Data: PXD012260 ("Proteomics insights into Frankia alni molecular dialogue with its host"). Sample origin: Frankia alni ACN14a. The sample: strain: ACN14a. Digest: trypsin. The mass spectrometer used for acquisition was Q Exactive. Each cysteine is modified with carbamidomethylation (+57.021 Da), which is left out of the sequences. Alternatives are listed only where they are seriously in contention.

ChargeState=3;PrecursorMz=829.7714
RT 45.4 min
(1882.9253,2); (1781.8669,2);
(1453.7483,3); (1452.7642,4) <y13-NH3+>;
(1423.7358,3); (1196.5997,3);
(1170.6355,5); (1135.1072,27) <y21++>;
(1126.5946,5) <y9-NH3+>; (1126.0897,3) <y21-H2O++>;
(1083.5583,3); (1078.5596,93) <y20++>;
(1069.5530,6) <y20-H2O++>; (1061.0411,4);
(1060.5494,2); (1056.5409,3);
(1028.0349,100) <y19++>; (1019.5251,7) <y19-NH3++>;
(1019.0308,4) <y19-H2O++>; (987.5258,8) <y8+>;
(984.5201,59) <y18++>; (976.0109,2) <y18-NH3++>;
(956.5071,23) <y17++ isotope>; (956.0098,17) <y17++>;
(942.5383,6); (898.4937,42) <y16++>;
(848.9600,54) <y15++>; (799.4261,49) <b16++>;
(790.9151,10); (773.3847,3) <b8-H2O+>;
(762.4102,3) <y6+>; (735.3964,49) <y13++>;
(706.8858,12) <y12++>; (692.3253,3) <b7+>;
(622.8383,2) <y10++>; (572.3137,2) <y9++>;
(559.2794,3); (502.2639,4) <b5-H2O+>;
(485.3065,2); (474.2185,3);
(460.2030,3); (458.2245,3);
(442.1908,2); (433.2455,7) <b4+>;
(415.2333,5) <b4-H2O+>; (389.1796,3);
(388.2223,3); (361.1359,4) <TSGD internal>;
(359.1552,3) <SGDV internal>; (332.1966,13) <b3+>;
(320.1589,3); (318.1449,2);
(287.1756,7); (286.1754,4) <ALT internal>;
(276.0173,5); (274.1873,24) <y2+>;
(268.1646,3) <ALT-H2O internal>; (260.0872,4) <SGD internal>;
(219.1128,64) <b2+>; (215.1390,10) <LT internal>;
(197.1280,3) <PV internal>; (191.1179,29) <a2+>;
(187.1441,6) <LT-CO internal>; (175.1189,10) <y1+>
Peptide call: FALTSGDVVQGPATRPQPVYEVR (0.99)
Precursor error: +0.2 ppm | Intensity explained: 90% | Source protein: Rieske Fe-S membrane protein (FRAAL4041, Q0RII5) | Residues: 256-278 | Protein's organism: Frankia alni